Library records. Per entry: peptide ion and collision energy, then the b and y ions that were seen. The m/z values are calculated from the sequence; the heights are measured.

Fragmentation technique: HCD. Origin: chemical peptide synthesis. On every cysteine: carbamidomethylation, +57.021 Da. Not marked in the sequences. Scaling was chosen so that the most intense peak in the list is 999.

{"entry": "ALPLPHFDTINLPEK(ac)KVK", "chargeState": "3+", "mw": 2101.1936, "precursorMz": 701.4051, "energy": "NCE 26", "msms": {"147.113": [40, "y1"], "185.128": [130, "b2"], "282.181": [50, "b3"], "385.742": [100, "y6++"], "442.284": [20, "y7++"], "544.382": [20, "y4"], "737.419": [40, "y12++"], "770.477": [360, "y6"], "805.949": [50, "y13++"], "854.475": [999, "y14++"], "883.561": [20, "y7"], "911.017": [60, "y15++"], "929.017": [10, "b16++"], "959.543": [809, "y16++"], "997.604": [60, "y8"], "1219.647": [40, "b11"], "1326.763": [10, "y11"], "1473.831": [20, "y12"]}}

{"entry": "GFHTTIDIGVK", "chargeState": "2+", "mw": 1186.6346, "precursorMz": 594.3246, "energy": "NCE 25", "msms": {"147.113": [132, "y1"], "205.097": [22, "b2"], "246.181": [33, "y2"], "303.203": [77, "y3"], "342.156": [362, "b3"], "416.287": [461, "y4"], "443.204": [154, "b4"], "492.280": [999, "y9++"], "531.314": [55, "y5"], "544.251": [33, "b5"], "565.814": [55, "y10++"], "644.398": [77, "y6"], "657.336": [33, "b6"], "745.445": [220, "y7"], "772.362": [230, "b7"], "846.493": [494, "y8"], "885.446": [33, "b8"], "942.468": [77, "b9"], "983.552": [55, "y9"], "1041.536": [55, "b10"]}}

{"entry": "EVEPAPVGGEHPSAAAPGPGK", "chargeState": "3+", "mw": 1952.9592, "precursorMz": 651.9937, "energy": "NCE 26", "msms": {"229.118": [180, "b2"], "301.187": [20, "y3"], "358.161": [80, "b3"], "426.732": [50, "y10++"], "455.261": [120, "y5"], "495.262": [20, "y11++"], "526.298": [10, "y6"], "559.783": [10, "y12++"], "588.294": [30, "y13++"], "616.805": [290, "y14++"], "643.804": [40, "b13++"], "666.339": [60, "y15++"], "714.865": [929, "y16++"], "750.384": [140, "y17++"], "798.910": [999, "y18++"], "852.457": [80, "y10"], "863.431": [130, "y19++"], "989.516": [30, "y11"], "1232.602": [10, "y14"]}}

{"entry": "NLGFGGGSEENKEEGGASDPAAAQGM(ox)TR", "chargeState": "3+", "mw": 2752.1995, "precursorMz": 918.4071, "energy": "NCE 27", "msms": {"175.119": [20, "y1"], "228.134": [390, "b2"], "276.167": [20, "y2"], "285.156": [260, "b3"], "432.224": [50, "b4"], "459.727": [380, "y9++"], "480.223": [100, "y4"], "489.246": [30, "b5"], "546.267": [10, "b6"], "608.282": [110, "y5"], "653.296": [20, "y14++"], "660.297": [10, "b13++"], "679.319": [170, "y6"], "690.321": [10, "b8"], "724.818": [20, "b14++"], "750.356": [140, "y7"], "782.339": [20, "y16++"], "817.358": [30, "b17++"], "821.393": [70, "y8"], "846.386": [10, "y17++"], "860.874": [20, "b18++"], "903.408": [30, "y18++"], "918.446": [999, "y9"], "948.406": [10, "b10"], "967.929": [30, "y19++"], "1002.432": [10, "b21++"], "1032.450": [30, "y20++"], "1033.473": [100, "y10"], "1037.951": [20, "b22++"], "1062.449": [10, "b11"], "1073.470": [20, "b23++"], "1075.966": [30, "y21++"], "1104.477": [40, "y22++"], "1120.505": [120, "y11"], "1132.988": [110, "y23++"], "1161.499": [350, "y24++"], "1191.542": [30, "y12"], "1235.033": [90, "y25++"], "1248.564": [20, "y13"], "1263.543": [270, "y26++"], "1305.585": [50, "y14"], "1319.586": [10, "b13"], "1434.628": [20, "y15"], "1448.629": [30, "b14"], "1563.670": [10, "y16"], "1835.768": [40, "b19"]}}

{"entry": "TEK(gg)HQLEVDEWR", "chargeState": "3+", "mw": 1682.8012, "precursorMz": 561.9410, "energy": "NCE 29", "msms": {"175.119": [120, "y1"], "231.098": [300, "b2"], "303.138": [20, "y4++"], "305.651": [20, "b4++"], "352.672": [50, "y5++"], "361.198": [500, "y2"], "369.680": [150, "b5++"], "426.222": [180, "b6++"], "473.235": [100, "b3"], "473.735": [30, "y7++"], "490.241": [350, "y3"], "490.743": [240, "b7++"], "537.764": [30, "y8++"], "540.278": [70, "b8++"], "597.791": [40, "b9++"], "605.268": [969, "y4"], "606.294": [430, "y9++"], "610.294": [130, "b4"], "662.312": [50, "b10++"], "704.336": [999, "y5"], "727.363": [689, "y10++"], "738.353": [130, "b5"], "755.352": [30, "b11++"], "791.884": [140, "y11++"], "833.379": [809, "y6"], "851.437": [70, "b6"], "946.463": [280, "y7"], "980.480": [80, "b7"], "1074.521": [150, "y8"], "1211.580": [40, "y9"]}}

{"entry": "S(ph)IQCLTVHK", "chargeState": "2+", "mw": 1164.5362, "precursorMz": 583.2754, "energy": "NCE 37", "msms": {"147.113": [310, "y1"], "281.090": [40, "b2"], "284.172": [999, "y2"], "379.205": [30, "y6++"], "383.240": [210, "y3"], "409.148": [50, "b3"], "443.234": [50, "y7++"], "484.288": [410, "y4"], "597.372": [330, "y5"], "757.403": [769, "y6"], "885.461": [360, "y7"], "998.545": [50, "y8"]}}

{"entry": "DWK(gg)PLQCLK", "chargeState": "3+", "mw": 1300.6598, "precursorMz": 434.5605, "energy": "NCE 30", "msms": {"147.113": [190, "y1"], "260.197": [110, "y2"], "272.629": [30, "b3++"], "302.114": [190, "b2"], "379.715": [529, "y6++"], "420.228": [380, "y3"], "500.784": [320, "y7++"], "544.251": [270, "b3"], "548.286": [519, "y4"], "661.370": [430, "y5"], "758.423": [999, "y6"]}}

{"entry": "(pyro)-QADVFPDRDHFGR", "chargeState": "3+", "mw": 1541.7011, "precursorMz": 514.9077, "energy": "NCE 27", "msms": {"175.119": [10, "y1"], "183.076": [30, "b2"], "258.638": [20, "y4++"], "298.103": [50, "b3"], "316.151": [10, "y5++"], "379.209": [30, "y3"], "394.202": [80, "y6++"], "397.172": [200, "b4"], "451.715": [30, "y7++"], "500.241": [999, "y8++"], "516.268": [100, "y4"], "544.240": [20, "b5"], "573.776": [679, "y9++"], "582.757": [20, "b10++"], "623.310": [60, "y10++"], "631.295": [40, "y5"], "680.823": [40, "y11++"]}}

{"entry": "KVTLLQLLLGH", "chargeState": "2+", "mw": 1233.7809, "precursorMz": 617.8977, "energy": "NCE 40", "msms": {"156.077": [999, "y1"], "213.098": [878, "y2"], "228.171": [122, "b2"], "326.182": [439, "y3"], "329.218": [73, "b3"], "342.226": [12, "b6++"], "439.266": [244, "y4"], "442.302": [61, "b4"], "552.350": [195, "y5"], "555.386": [61, "b5"], "680.409": [49, "y6"], "683.445": [73, "b6"], "793.493": [85, "y7"], "796.529": [85, "b7"], "906.577": [37, "y8"], "909.613": [37, "b8"], "1007.625": [85, "y9"], "1106.693": [24, "y10"]}}

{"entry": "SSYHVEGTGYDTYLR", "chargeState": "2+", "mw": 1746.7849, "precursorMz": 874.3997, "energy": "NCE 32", "msms": {"175.119": [160, "y1"], "288.203": [20, "y2"], "451.266": [30, "y3"], "475.194": [739, "b4"], "552.314": [360, "y4"], "574.262": [360, "b5"], "667.341": [40, "y5"], "703.305": [160, "b6"], "705.836": [400, "y12++"], "760.326": [40, "b7"], "787.368": [60, "y13++"], "830.404": [40, "y6"], "830.884": [20, "y14++"], "861.374": [30, "b8"], "887.426": [150, "y7"], "918.395": [10, "b9"], "988.473": [100, "y8"], "1045.495": [579, "y9"], "1081.458": [20, "b10"], "1174.537": [999, "y10"], "1196.485": [30, "b11"], "1273.606": [659, "y11"], "1297.533": [20, "b12"], "1410.665": [90, "y12"], "1573.681": [20, "b14"]}}